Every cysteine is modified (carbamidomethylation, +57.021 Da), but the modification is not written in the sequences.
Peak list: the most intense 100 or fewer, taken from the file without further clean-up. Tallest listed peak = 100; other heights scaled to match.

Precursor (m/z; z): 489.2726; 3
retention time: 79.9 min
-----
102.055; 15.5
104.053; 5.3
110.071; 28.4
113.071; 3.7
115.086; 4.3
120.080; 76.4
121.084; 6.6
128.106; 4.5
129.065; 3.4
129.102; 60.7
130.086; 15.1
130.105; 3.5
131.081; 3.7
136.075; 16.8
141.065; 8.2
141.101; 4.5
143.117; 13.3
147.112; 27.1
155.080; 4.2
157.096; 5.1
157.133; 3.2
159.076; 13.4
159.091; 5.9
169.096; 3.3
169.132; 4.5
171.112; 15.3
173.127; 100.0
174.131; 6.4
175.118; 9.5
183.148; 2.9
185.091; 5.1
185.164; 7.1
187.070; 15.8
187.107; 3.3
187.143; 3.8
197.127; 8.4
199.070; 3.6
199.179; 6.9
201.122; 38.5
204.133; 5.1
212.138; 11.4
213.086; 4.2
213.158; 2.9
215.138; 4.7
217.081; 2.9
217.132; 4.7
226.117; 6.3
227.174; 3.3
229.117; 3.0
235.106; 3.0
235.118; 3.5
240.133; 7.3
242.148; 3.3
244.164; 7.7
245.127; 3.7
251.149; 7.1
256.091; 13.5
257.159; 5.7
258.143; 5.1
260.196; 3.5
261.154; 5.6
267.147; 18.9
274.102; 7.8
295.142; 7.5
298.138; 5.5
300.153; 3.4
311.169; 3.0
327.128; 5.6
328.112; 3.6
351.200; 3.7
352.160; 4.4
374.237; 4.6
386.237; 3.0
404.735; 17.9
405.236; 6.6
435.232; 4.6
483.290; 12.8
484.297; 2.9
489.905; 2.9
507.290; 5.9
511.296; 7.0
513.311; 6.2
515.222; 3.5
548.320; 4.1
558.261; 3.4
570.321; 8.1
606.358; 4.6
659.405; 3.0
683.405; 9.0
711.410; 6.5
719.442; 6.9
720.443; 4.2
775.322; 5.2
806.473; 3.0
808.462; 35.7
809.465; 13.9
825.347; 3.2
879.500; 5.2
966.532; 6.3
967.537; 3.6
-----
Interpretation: SLLGESAPSLHLNK
Reliability: 99%
Modifications: none
Theoretical neutral mass: 1464.7936 Da
Intensity explained: 47%
Bonds covered: 9 of 13
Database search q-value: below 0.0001
From protein: ArfGAP with FG repeats 1a (AGFG1, A0A671XNJ1)
Protein positions: 162-175
Residues whose order the peaks leave open: S1-L2, L3-E5, S9-L10
Fragment assignments: 147.112 (y1) | 261.154 (y2) | 131.081 (y2(2+)) | 374.237 (y3) | 511.296 (y4) | 711.410 (y6) | 808.462 (y7) | 404.735 (y7(2+)) | 879.500 (y8) | 966.532 (y9) | 201.122 (b2) | 129.102 (y1-H2O) | 130.086 (y1-NH3) | 173.127 (a2) | 256.091 (int. GES-H2O) | 274.102 (int. GES) | 300.153 (int. LGE) | 435.232 (int. PSLH) | 548.320 (int. PSLHL) | 102.055 (imm(E)) | 110.071 (imm(H)) | 130.105 (y1-H2O isotope) | 174.131 (a2 isotope) | 405.236 (y7(2+) isotope) | 809.465 (y7 isotope) | 967.537 (y9 isotope)

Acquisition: organism=Sparus aurata. Recorded for this sample: material: skin mucus; treatment: hypoxia. The peptides come from proteins digested with trypsin. The peptides were measured on Q Exactive.